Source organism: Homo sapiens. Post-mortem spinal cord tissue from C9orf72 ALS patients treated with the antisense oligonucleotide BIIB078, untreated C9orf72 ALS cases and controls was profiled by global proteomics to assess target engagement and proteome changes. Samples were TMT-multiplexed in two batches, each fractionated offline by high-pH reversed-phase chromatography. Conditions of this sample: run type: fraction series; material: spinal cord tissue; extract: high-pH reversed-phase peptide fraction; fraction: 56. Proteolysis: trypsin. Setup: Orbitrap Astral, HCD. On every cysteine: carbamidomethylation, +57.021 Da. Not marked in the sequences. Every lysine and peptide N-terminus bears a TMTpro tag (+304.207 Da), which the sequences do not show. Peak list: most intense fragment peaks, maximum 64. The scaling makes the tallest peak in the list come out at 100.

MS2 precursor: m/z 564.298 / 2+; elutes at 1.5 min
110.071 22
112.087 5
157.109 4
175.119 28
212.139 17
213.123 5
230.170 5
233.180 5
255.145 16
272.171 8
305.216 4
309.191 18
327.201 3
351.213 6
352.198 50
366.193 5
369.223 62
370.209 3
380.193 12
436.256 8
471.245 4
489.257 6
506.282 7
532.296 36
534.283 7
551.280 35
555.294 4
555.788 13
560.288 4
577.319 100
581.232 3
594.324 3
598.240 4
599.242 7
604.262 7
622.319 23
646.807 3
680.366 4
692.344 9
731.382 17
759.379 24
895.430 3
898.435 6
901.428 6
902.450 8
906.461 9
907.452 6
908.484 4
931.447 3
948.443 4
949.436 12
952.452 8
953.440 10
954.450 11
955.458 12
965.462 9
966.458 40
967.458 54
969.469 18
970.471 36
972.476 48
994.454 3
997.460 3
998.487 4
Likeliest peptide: MDAHPPR [0.99]
Formula: C42[13C]7H79N13[15N]2O13S
Theoretical neutral mass: 1126.5878 Da
Share of listed intensity explained: 51%
Cleavages seen: 6 of 6
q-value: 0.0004
Assignments: 110.071 Imm-H | 112.087 Imm-R-NH3 | 157.109 y1-H2O | 175.119 y1 | 255.145 y2-NH3 | 272.171 y2 | 305.216 intact tag | 351.213 y3-H2O | 352.198 y3-NH3 | 369.223 y3 | 380.193 b4^2 | 436.256 b1 | 489.257 y4-NH3 | 506.282 y4 | 551.280 b2 | 555.294 prec-H2O^2 | 555.788 prec-NH3^2 | 560.288 y5-NH3 | 577.319 y5 | 594.324 a3 | 622.319 b3 | 692.344 y6 | 731.382 a4 | 759.379 b4